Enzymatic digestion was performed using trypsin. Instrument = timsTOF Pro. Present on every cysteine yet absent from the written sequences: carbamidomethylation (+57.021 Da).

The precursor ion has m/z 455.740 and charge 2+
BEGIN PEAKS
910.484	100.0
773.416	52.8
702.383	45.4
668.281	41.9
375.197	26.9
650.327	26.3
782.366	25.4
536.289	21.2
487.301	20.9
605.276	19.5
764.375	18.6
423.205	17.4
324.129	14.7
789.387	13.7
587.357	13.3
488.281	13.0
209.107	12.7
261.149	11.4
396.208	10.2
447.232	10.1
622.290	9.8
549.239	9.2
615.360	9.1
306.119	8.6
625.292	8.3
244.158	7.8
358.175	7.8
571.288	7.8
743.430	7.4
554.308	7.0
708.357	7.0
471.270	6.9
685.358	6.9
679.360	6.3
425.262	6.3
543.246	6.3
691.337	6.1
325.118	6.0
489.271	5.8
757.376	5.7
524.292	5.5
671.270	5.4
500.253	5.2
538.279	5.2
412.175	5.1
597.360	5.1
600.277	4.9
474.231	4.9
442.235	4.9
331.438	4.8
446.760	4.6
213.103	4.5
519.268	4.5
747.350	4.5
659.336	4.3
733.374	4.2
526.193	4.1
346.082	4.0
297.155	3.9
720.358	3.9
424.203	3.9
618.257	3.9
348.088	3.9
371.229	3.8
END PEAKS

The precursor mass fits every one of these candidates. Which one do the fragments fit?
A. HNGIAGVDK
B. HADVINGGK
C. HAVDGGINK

Chosen: B (HADVINGGK).

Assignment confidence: 0.99
Peak labels: 209.107 -> b2, 306.119 -> b3-H2O, 324.129 -> b3, 358.175 -> y4-NH3, 375.197 -> y4, 423.205 -> b4, 442.235 -> int. DVIN, 447.232 -> parent-NH3++, 488.281 -> y5, 536.289 -> b5, 587.357 -> y6, 650.327 -> b6, 685.358 -> y7-NH3, 702.383 -> y7, 747.350 -> b8-NH3, 764.375 -> b8, 773.416 -> y8, 910.484 -> parent